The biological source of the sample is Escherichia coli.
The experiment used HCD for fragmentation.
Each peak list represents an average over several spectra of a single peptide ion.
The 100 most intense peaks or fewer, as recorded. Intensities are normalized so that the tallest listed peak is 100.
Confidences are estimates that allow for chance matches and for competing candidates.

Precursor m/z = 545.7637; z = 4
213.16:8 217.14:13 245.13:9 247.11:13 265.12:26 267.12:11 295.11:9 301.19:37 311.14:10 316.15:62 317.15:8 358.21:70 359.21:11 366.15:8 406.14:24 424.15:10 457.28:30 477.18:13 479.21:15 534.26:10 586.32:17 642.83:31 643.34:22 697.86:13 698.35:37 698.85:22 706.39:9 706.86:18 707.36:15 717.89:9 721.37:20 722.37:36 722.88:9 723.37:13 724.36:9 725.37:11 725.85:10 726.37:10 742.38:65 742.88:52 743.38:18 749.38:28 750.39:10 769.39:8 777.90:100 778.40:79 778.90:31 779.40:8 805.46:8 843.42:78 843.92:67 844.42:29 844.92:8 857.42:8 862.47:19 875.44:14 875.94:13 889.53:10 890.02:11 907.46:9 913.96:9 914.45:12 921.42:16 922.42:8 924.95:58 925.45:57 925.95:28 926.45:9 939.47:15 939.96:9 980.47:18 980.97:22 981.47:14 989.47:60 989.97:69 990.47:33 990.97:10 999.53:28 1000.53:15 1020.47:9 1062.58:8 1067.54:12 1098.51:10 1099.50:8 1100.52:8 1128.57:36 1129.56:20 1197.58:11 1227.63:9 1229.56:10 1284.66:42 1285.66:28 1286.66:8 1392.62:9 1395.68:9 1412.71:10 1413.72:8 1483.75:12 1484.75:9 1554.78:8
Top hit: SVEYM(ox)AAQGVEHLYEVGPGK
Confidence: 99%
Mods: oxidation on M5 | Elemental formula: C96H146N24O32S | Monoisotopic mass: 2179.0256 Da | Protein's organism: Escherichia coli | Order not fixed by the main ion series: S1-E3, P18-K20
Marked peaks: 301.19: y3+, 358.21: y4+, 457.28: y5+, 586.32: y6+, 749.38: y7+, 862.47: y8+, 999.53: y9+, 1128.57: y10+, 1227.63: y11+, 1284.66: y12+, 642.83: y12++, 1412.71: y13+, 706.86: y13++, 1483.75: y14+, 742.38: y14++, 1554.78: y15+, 777.90: y15++, 316.15: b3+, 479.21: b4+, 1395.68: y13-NH3+, 697.86: y13-H2O++, 769.39: y15-NH3++, 317.15: b3+ isotope, 359.21: y4+ isotope, 643.34: y12++ isotope, 707.36: y13++ isotope, 742.88: y14++ isotope, 743.38: y14++ 2nd isotope, 750.39: y7+ isotope, 778.40: y15++ isotope, 778.90: y15++ 2nd isotope, 779.40: y15++ 3rd isotope, 1000.53: y9+ isotope, 1129.56: y10+ isotope, 1285.66: y12+ isotope, 1286.66: y12+ 2nd isotope, 1413.72: y13+ isotope, 1484.75: y14+ isotope